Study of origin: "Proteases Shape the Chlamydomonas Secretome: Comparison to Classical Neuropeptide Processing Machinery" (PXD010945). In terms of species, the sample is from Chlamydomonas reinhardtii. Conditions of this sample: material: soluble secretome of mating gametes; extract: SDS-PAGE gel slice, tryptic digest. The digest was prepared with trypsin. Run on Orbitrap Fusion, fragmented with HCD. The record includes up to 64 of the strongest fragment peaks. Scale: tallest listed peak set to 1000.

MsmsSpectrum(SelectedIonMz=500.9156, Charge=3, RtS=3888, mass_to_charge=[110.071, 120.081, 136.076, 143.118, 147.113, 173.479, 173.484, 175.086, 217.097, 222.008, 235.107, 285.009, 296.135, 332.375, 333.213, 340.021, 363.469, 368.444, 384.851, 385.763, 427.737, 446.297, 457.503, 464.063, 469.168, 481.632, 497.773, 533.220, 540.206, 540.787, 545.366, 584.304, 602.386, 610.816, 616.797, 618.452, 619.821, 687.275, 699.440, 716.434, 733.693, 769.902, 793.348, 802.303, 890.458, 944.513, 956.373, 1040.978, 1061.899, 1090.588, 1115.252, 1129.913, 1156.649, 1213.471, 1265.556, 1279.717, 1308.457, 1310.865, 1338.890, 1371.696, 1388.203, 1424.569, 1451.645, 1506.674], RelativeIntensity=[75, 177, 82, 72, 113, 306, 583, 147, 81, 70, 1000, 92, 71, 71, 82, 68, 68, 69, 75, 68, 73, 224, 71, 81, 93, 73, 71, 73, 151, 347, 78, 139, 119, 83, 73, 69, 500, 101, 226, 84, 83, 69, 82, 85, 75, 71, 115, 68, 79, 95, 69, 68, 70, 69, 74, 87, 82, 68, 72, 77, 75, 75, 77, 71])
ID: DFASHEDPGVLSVK
Assignment confidence: 0.99
Close rivals: nothing close
Formula: C66H101N17O23; Monoisotopic mass: 1499.7256 Da; Error: -0.4 ppm; Intensity explained: 46%; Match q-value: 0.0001; Organism: Chlamydomonas reinhardtii; Precursor neutral mass: 1499.725 Da
Peak labels: 110.071 [imm(H)], 120.081 [imm(F)], 147.113 [y(1)+], 235.107 [a(2)+], 296.135 [int ASH], 333.213 [y(3)+], 446.297 [y(4)+], 469.168 [int SHED], 540.787 [y(10)++], 545.366 [y(5)+], 584.304 [y(11)++], 602.386 [y(6)+], 610.816 [y(12)-H2O++], 619.821 [y(12)++], 687.275 [b(6)+], 699.440 [y(7)+], 802.303 [b(7)+], 956.373 [b(9)+]